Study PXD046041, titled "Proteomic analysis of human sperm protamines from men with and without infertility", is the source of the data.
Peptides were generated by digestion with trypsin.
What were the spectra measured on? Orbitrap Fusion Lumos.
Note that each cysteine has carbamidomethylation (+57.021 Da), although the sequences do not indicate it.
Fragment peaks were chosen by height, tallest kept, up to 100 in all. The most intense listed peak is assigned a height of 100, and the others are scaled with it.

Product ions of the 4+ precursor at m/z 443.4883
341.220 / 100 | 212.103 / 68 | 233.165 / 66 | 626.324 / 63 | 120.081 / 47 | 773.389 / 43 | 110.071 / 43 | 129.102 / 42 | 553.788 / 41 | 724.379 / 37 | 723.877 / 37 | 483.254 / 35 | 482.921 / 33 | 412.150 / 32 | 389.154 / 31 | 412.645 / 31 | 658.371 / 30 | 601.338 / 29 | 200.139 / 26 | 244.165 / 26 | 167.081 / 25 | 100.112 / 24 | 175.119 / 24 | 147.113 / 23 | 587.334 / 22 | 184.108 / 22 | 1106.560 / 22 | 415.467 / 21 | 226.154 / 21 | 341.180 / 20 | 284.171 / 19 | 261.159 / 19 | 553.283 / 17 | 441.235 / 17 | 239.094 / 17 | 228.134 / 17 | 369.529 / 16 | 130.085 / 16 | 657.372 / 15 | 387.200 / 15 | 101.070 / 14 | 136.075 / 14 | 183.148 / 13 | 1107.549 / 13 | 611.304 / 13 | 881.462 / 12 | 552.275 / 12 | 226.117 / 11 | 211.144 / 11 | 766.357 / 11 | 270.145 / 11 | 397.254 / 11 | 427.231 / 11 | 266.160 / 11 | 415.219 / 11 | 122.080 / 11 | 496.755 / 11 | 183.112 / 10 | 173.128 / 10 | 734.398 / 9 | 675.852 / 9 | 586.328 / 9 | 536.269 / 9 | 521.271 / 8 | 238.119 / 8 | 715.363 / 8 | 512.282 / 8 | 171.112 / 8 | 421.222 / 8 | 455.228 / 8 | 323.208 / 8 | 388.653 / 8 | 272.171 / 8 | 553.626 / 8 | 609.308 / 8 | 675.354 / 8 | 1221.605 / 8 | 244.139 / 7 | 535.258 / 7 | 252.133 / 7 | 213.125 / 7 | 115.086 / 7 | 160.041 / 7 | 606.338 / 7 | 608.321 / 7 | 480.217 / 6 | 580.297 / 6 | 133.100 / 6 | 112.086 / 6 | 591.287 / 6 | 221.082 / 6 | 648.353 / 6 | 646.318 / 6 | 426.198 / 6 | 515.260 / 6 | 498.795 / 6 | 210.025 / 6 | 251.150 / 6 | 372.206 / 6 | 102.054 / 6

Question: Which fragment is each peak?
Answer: 147.113 y1+ +K, 244.165 y2+ +P, 341.220 y3+ +P, 171.112 y3++, 606.338 y5+ +QH, 734.398 y6+ +Q, 881.462 y7+ +F, 441.235 y7++, 1106.560 y9+ +PQ, 553.788 y9++, 369.529 y9+++, 1221.605 y10+ +D, 611.304 y10++, 675.354 y11++ +K, 723.877 y12++ +P, 482.921 y12+++, 553.283 y14+++ +PN, 415.219 y14++++, 211.144 b2+ +LP, 129.102 y1-H2O+, 130.085 y1-NH3+, 226.154 y2-H2O+, 323.208 y3-H2O+, 496.755 y8-NH3++, 715.363 y12-NH3++, 183.148 a2+, 341.180 int. PKD, 455.228 int. NPKD, 552.275 int. PNPKD, 766.357 int. PQFQQH, 101.070 imm Q, 110.071 imm H, 120.081 imm F, 483.254 y12+++ 13C, 675.852 y11++ 13C, 724.379 y12++ 13C

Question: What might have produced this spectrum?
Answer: LPNPKDPQFQQHPPK, probability 99%